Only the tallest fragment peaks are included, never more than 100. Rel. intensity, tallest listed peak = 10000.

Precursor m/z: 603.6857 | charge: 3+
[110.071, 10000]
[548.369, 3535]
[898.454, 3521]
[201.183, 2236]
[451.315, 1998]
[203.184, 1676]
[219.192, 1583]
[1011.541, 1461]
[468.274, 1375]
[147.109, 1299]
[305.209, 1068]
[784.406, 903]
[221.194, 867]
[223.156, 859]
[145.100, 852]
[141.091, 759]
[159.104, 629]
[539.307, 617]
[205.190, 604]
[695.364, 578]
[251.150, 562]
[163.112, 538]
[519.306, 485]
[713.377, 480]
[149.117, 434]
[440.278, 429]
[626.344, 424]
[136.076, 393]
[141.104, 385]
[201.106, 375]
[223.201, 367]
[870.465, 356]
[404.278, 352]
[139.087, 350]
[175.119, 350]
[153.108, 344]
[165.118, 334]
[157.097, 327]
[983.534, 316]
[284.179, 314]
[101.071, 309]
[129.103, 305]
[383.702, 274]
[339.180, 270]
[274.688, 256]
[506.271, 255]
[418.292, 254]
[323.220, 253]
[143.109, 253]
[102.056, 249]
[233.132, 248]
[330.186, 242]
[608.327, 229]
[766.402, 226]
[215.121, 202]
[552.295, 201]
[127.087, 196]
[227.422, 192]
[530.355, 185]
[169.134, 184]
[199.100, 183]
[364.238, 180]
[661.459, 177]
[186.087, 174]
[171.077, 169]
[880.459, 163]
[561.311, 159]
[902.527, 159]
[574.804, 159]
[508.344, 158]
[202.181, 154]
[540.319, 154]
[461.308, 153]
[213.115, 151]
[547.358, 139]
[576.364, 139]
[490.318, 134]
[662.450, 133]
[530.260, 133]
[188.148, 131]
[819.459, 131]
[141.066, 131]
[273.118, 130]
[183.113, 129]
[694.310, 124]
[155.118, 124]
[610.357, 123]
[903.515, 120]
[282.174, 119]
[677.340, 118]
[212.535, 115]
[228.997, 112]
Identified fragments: {"451.32": "y(1) +K[iTRAQ8plex]", "548.37": "y(2) +P", "274.69": "y(2) 2+", "661.46": "y(3) +L", "468.27": "b(1) +[iTRAQ8plex]-Y", "539.31": "b(2) +A", "626.34": "b(3) +S", "713.38": "b(4) +S", "784.41": "b(5) +A", "898.45": "b(6) +N", "1011.54": "b(7) +L", "574.80": "b(8) 2+ +H", "530.36": "y(2)-H2O", "540.32": "y(7)-NH3 2+", "608.33": "b(3)-H2O", "695.36": "b(4)-H2O", "766.40": "b(5)-H2O", "880.46": "b(6)-H2O", "440.28": "a(1)", "186.09": "internal AN", "223.16": "internal LH-CO", "251.15": "internal LH", "273.12": "internal SAN", "110.07": "imm. H", "136.08": "imm. Y", "305.21": "cleaved tag"}
ID: [iTRAQ8plex]-YASSANLHLPK[iTRAQ8plex]
Confidence: very high, 99%
Modified residues: an iTRAQ 8-plex tag on the N-terminus and an iTRAQ 8-plex tag on K11
Molecular formula: C68[13C]14H133N21[15N]2O22
Calculated monoisotopic mass: 1808.0406 Da
Backbone bonds with an ion: 10 of 10
Neutral mass: 1808.035 Da

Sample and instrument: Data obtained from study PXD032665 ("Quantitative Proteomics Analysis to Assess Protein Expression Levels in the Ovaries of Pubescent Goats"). Origin (species): Capra hircus. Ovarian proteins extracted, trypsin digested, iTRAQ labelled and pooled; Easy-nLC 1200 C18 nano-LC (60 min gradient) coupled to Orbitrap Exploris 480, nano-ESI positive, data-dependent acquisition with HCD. Sample conditions: strain: Anhui white goat; material: ovary; itraq mix: prepubertal and pubertal ovaries. The protein sample was treated with trypsin for digestion.